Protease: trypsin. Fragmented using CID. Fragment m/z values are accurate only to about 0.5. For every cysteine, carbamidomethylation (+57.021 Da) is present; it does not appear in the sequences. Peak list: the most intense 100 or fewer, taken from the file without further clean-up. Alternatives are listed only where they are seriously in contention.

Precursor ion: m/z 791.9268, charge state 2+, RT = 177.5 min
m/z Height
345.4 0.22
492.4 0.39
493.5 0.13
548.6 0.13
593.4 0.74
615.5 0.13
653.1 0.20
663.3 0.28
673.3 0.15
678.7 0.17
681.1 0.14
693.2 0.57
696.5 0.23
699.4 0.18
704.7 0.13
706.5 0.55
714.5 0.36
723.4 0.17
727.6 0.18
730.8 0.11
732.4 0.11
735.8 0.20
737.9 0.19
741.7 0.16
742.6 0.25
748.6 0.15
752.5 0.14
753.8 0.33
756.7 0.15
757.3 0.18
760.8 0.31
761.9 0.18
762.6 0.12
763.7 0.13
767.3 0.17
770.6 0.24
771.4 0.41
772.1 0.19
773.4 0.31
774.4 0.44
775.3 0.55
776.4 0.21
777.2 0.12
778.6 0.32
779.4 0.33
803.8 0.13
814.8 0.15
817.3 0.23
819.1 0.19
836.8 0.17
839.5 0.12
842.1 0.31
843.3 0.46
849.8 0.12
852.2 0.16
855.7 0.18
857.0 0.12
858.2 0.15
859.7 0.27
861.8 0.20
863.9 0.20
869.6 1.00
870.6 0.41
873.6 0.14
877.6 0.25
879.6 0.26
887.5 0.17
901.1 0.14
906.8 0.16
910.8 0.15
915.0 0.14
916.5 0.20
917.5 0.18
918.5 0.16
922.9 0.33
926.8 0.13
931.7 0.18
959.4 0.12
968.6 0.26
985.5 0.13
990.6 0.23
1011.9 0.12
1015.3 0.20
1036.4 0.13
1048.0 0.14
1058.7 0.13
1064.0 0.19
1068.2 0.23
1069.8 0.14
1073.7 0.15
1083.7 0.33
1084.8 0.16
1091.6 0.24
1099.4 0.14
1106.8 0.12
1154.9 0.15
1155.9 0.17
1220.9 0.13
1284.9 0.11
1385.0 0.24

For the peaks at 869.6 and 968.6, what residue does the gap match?
The spacing comes out at 99.0. That corresponds to valine (V), residue mass 99.1.

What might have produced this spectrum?
VVTEADVYITFGIR
ID confidence: almost certain
Could also be: -

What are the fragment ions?
869.6 [y7], 593.4 [y5], 693.2 [y12^2+], 706.5 [y6], 870.6 [y7 iso1], 492.4 [y4], 714.5 [b7], 1083.7 [y9], 968.6 [y8], 742.6 [y13^2+], 877.6 [b8], 1091.6 [b10], 990.6 [b9], 696.5 [b7-H2O], 345.4 [y3], 1084.8 [y9 iso1], 1073.7 [b10-H2O], 615.5 [b6], 493.5 [y4 iso1]

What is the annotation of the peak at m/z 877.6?
At m/z 877.6 the ion is b8, which denotes the first 8 residues (VVTEADVY), charge 1+.

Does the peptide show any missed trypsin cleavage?
None present.